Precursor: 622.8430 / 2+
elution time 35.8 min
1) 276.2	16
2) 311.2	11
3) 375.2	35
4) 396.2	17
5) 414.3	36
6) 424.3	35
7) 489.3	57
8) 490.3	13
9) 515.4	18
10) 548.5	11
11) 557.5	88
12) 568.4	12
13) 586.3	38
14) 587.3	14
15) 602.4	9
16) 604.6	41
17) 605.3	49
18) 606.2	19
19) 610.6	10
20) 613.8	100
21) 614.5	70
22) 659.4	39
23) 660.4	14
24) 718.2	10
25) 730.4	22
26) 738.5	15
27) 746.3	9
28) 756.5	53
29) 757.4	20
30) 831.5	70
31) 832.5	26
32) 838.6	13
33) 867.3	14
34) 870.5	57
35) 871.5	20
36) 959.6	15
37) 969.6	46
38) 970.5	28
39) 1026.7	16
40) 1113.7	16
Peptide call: TLAGATAGLNVGSL (0.99)
Formula: C53H93N15O19
Calculated mass: 1243.6772 Da
Precursor error: -4.6 ppm
Share of listed intensity explained: 68%
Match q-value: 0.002
Species: Homo sapiens
Precursor neutral mass: 1243.671 Da
Order not shown by the fragments: T1-A3, G4-A5
What each peak is: y3 (276.2) | y4 (375.2) | y5 (489.3) | y6 (602.4) | y7 (659.4) | y8 (730.4) | y9 (831.5) | y11 (959.6) | b5 (414.3) | b6 (515.4) | b7 (586.3) | b9 (756.5) | b10 (870.5) | b11 (969.6) | b12 (1026.7) | b13 (1113.7) | b5-H2O (396.2) | b7-H2O (568.4) | b9-H2O (738.5) | precursor-H2O++ (613.8) | y5 iso1 (490.3) | b7 iso1 (587.3) | y7 iso1 (660.4) | b9 iso1 (757.4) | y9 iso1 (832.5) | b10 iso1 (871.5) | b11 iso1 (970.5)

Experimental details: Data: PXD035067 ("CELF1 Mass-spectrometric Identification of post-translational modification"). Material from Homo sapiens was analysed. Experimental condition: strain: MCF-10A; material: cells, GFP-CELF1 immunoprecipitate gel band; genotype: overexpression of GFP-tagged wild-type CELF1; extract: chymotrypsin digest. Protein digestion was performed with chymotrypsin. For these measurements the instrument was Orbitrap Fusion Lumos and fragmentation was done by CID. MS2 resolution: low (0.5 m/z tolerance).